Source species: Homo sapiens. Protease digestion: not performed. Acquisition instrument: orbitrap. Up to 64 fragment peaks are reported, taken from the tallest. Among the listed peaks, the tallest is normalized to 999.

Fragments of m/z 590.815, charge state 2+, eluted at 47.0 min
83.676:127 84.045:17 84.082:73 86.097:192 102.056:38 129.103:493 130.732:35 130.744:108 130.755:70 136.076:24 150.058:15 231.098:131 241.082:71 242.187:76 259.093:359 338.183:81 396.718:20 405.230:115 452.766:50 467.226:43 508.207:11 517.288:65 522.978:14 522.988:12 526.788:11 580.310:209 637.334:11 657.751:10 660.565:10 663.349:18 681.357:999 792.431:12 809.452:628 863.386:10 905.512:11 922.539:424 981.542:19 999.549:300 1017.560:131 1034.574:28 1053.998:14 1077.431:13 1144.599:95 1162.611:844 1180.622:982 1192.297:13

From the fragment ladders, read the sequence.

Precursor m/z = 590.815, charge = 2+, neutral mass = 1179.615 Da.

Take water plus a proton (19.018) as the start and read the y series from the C-terminus:
y2 338.183: +319.165 = possibly R + Y
y3 467.226: +129.043 = E
y4 580.310: +113.084 = L/I
y5 681.357: +101.047 = T
y6 809.452: +128.095 = K
y7 922.539: +113.087 = L/I
Delta (MH+ - last y): 258.08 = a gap consistent with E + E

Stepping through the b ions from the N-terminus, beginning from a proton (1.007):
b2 259.093: +258.086 = a gap consistent with E + E
b(n) 999.549: +740.456 = residues not identified by this step
Last b ion to MH+ minus water: 163.06 = Y

Across the two ladders, b 999.549 to the complement of y 338.183: 156.10 = R

The steps fix <258.086>LKTLERY, where a mass stands for residues that they leave open. Any L could be I.

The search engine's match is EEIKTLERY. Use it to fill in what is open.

258.086 = EE (calculated 258.085)
The peptide's calculated mass is 1179.614 Da.

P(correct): 99%
Annotated peaks: 338.18 is y2, 467.23 is y3, 580.31 is y4, 681.36 is y5, 809.45 is y6, 405.23 is y6^2+, 922.54 is y7, 259.09 is b2, 999.55 is b8, 663.35 is y5-18, 792.43 is y6-17, 396.72 is y6-17^2+, 905.51 is y7-17, 452.77 is y7-18^2+, 517.29 is y8-18^2+, 241.08 is b2-18, 981.54 is b8-18, 102.06 is a1, 231.10 is a2, 1180.62 is precursor, 242.19 is int(IK), 84.05 is immonium E-18, 84.08 is immonium K-17, 86.10 is immonium L/I, 136.08 is immonium Y